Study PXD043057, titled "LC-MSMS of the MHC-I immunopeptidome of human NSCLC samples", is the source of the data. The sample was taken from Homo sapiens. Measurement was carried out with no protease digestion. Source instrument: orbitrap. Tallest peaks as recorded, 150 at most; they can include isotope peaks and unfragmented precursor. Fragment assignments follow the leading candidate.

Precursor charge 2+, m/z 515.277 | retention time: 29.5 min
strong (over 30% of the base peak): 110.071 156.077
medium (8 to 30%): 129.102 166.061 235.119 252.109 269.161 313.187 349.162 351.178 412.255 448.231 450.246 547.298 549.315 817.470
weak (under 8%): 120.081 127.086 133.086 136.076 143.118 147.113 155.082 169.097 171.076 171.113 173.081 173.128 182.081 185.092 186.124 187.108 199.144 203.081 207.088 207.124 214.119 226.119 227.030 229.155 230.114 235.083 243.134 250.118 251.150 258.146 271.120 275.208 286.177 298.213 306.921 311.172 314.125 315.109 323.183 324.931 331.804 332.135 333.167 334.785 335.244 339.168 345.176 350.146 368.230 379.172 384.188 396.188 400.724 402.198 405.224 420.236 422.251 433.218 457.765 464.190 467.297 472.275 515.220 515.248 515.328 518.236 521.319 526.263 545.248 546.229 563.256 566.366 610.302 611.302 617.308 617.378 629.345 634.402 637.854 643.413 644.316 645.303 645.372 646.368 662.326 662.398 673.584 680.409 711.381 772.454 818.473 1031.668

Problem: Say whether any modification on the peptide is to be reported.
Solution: Modifications to report: none.

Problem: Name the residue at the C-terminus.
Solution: That is histidine (H).

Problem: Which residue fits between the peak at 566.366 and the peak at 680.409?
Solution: Observed 114.043, residue mass 114.043, matched to asparagine (N).

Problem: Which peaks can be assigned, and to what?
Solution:
156.077  y1
110.071  imm. H
817.470  y7
269.161  y2
235.119  internal PH
252.109  internal HN
313.187  internal NVV
448.231  internal PHNV
351.178  internal HNV
547.298  internal PHNVV
450.246  internal HNVV
349.162  internal PHN
412.255  internal NVVV
332.135  b3-H2O
646.368  internal PHNVVV
214.119  internal NV
680.409  y6
563.256  b5
207.124  internal PH-CO
662.326  b6
350.146  b3
368.230  y3
251.150  y2-H2O
185.092  a2
186.124  internal NV-CO
400.724  y7-NH3++
566.366  y5
464.190  b4
199.144  internal VV
298.213  internal VVV
467.297  y4
457.765  y8++
644.316  b6-H2O
645.303  b6-NH3
546.229  b5-NH3
545.248  b5-H2O
818.473  y7 13C

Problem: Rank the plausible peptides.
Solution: DPHNVVVLH [99%]